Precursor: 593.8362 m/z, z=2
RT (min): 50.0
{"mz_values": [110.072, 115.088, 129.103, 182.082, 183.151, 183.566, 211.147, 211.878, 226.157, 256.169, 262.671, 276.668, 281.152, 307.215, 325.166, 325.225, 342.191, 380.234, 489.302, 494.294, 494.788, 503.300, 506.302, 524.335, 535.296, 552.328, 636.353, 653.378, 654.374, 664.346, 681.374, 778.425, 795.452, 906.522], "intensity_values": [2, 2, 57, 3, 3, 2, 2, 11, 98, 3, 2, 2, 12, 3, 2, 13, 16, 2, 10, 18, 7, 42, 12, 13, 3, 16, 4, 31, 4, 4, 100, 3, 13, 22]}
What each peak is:
182.082	y1
183.151	int(PL-CO)
211.147	int(PL)
226.157	int(PK)
276.668	b5++
281.152	y2
325.166	b3-NH3
325.225	int(PKV)
342.191	b3
494.294	b9-H2O++
494.788	b9-NH3++
503.300	b9++
506.302	y4
524.335	a5
552.328	b5
653.378	a6
664.346	b6-NH3
681.374	b6
778.425	b7
906.522	b8
Rank 1: RGQPLEPKVY
Confidence: 99%
Modified residues: none
Precursor error: +6.1 ppm
Share of listed intensity explained: 78%
Measured neutral mass: 1185.658 Da
Specificity: one end was not made by the enzyme
Order taken from the database: R1-Q3, P4-L5

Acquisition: Sampled organism(s): Oryctolagus sp. 'Rabbit_OD'. The sample: material: purified SUMO-remnant antibody; treatment: cross-linked with NQTGG peptide (DSS). Digestion of the proteins employed chymotrypsin.